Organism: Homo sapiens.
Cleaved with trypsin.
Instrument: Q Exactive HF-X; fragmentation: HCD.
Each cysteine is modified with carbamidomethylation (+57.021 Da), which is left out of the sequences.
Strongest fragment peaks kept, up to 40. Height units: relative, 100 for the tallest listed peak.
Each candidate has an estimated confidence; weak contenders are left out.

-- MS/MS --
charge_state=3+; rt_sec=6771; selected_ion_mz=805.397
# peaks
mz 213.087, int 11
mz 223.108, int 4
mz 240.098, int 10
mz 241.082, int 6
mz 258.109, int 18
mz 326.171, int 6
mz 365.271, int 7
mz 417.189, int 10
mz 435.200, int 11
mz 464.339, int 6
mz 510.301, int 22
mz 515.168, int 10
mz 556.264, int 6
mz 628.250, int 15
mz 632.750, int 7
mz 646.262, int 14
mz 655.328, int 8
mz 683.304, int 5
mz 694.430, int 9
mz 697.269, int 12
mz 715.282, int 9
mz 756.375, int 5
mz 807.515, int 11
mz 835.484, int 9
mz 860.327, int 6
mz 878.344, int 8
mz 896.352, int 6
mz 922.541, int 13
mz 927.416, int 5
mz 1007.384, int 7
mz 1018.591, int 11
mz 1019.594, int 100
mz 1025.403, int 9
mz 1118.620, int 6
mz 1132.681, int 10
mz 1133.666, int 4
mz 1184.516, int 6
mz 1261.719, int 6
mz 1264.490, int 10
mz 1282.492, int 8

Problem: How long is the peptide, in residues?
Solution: Its length is 20 residues.

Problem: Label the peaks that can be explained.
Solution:
mz,ion
213.087,internal PD
240.098,internal EQ-H2O
258.109,internal EQ
326.171,internal LPD
365.271,y3
435.200,b4-H3PO4
464.339,y4
510.301,y9^2
515.168,b4-H2O
556.264,internal PDLTE
628.250,b5-H2O
632.750,b10-H2O^2
646.262,b5
655.328,internal PDLTEV
694.430,y6
715.282,b6-H2O
807.515,y7
878.344,b7-H2O
896.352,b7
922.541,y8
927.416,b8-H3PO4
1007.384,b8-H2O
1019.594,y9
1025.403,b8
1132.681,y10
1184.516,b10-H3PO4
1261.719,y11
1264.490,b10-H2O
1282.492,b10

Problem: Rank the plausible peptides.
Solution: EHS(+79.97)VISYEQELPDLTEVTLK(+4.03)
Chance of being right: 0.99

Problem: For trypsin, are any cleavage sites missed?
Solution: It has none.